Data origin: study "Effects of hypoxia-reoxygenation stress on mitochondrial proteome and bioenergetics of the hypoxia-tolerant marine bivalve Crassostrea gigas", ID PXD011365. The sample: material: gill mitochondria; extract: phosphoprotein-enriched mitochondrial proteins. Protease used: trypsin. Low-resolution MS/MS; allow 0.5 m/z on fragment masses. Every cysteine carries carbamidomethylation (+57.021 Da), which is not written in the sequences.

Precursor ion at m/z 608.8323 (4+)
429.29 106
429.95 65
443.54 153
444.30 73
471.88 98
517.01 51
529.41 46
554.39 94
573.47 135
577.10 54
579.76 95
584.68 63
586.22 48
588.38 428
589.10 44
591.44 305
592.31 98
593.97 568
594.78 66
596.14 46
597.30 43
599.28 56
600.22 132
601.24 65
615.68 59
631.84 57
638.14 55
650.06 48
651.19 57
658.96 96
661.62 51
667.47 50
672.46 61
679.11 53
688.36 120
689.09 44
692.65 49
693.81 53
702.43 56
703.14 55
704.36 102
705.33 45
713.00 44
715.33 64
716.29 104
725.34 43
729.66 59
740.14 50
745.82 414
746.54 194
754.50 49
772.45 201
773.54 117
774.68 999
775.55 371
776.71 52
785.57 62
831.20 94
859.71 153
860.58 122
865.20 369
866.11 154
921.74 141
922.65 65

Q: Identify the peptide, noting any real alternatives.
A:
#1 KGSIDLTGLGDIKWDELFSLPK - almost certain

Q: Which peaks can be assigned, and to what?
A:
774.68	y13++
745.82	y12++
865.20	b16++
591.44	y5+
772.45	b8+
443.54	b9++
859.71	y15++
921.74	b17++
573.47	y15+++ or y5-H2O+
688.36	y11++
773.54	b8+ 13C
704.36	y6+
592.31	y5+ 13C
471.88	b10++
831.20	y14++
715.33	b7+
705.33	y6+ 13C

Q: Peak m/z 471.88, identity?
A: The annotation at m/z 471.88 is b10++, which stands for the first 10 residues (KGSIDLTGLG), charge 2+.

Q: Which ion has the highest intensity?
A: The m/z 774.68 peak is y13++, meaning the last 13 residues (GDIKWDELFSLPK), charge 2+.

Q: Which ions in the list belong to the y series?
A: y5, y6, y11, y12, y13, y14 and y15.